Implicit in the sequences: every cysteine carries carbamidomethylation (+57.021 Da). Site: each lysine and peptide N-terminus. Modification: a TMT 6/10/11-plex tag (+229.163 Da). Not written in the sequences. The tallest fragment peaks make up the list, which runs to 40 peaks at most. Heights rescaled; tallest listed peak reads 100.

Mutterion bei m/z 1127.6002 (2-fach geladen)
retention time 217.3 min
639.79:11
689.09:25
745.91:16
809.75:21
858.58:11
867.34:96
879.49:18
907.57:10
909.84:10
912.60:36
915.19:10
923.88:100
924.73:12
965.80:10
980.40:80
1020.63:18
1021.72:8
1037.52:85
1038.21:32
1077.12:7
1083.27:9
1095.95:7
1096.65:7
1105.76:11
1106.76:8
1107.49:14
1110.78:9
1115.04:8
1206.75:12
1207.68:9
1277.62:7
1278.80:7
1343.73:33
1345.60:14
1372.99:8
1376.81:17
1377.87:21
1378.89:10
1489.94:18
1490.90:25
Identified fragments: 907.57: b6 | 1020.63: b7 +L | 1206.75: b9 +GE | 1277.62: b10 +A | 1376.81: b11 +V | 689.09: b11 2+ | 1489.94: b12 +I | 809.75: b13 2+ +Q | 867.34: b14 2+ +D | 923.88: b15 2+ +L | 980.40: b16 2+ +I | 879.49: a6 | 1021.72: b7 isotope | 1207.68: b9 isotope | 1278.80: b10 isotope
Matches: {"QNIQGHLGEAVIQDLINY": "confident, 99%"}
Molecular formula: C97[13C]4H161N26[15N]O31; Mass error: -4.3 ppm; Backbone bonds with an ion: 10 of 17

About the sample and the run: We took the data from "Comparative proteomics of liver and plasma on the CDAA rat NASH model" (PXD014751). Biological source: Rattus norvegicus. Enzymatic digestion was performed using trypsin. Data were collected with CID fragmentation on Orbitrap Fusion Lumos. Expect fragment mass errors of up to 0.5 m/z.